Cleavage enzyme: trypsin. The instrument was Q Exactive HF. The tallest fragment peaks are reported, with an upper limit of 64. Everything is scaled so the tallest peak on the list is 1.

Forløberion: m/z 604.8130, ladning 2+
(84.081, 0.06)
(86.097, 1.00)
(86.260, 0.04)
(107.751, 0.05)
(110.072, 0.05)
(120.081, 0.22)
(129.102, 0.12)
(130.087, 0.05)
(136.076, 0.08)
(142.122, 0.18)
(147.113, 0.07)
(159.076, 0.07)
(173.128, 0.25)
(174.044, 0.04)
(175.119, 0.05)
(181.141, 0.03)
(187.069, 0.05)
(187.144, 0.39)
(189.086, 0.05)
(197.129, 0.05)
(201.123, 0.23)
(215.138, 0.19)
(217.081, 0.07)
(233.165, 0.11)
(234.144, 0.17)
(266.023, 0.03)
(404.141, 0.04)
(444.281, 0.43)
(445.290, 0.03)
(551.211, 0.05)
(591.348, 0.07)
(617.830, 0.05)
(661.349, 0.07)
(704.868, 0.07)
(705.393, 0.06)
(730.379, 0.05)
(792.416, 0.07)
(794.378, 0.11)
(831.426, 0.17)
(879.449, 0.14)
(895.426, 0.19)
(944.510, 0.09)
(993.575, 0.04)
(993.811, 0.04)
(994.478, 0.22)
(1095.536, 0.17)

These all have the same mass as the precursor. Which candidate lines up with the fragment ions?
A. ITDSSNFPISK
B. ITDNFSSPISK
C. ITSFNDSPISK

Option A, ITDSSNFPISK.

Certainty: 99%
Peak labels:
- immonium K-NH3, 84.081
- immonium L/I, 86.097
- immonium F, 120.081
- y1-H2O, 129.102
- y1-NH3, 130.087
- y1, 147.113
- int IS-CO, 173.128
- a2, 187.144
- int TD-CO, 189.086
- b2-H2O, 197.129
- int IS, 201.123
- b2, 215.138
- int TD, 217.081
- y2, 234.144
- int DSSN, 404.141
- y4, 444.281
- y5, 591.348
- y6, 705.393
- y7, 792.416
- y8, 879.449
- y9, 994.478
- y10, 1095.536